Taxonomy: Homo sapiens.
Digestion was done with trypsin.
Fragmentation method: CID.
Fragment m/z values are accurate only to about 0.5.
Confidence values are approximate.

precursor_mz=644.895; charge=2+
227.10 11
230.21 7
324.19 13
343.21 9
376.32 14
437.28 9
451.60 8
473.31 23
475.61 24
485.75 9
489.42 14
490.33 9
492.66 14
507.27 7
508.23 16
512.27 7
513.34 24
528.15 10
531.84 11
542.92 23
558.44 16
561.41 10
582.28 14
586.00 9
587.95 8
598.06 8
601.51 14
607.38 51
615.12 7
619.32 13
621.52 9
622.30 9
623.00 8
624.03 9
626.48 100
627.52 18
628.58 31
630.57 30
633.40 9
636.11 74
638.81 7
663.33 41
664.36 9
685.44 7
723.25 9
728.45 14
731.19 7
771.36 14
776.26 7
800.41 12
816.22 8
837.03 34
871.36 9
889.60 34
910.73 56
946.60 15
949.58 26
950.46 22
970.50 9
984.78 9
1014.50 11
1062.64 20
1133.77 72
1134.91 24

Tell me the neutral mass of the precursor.
1287.775 Da, obtained as 2 × (m/z − 1.00728).

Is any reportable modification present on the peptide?
Yes. Present: a TMT 6/10/11-plex tag on the N-terminus.

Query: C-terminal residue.
Histidine (H).

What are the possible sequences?
[TMT6plex]-LAVLPPELAH, probability 99%

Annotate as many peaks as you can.
y2 (227.10), b1 (343.21), b3 (513.34), b4 (626.48), b4 13C (627.52), precursor-H2O^2 (636.11), y6 (663.33), y6 13C (664.36), y9 (946.60), b7 (949.58), b8 (1062.64), b9 (1133.77), b9 13C (1134.91)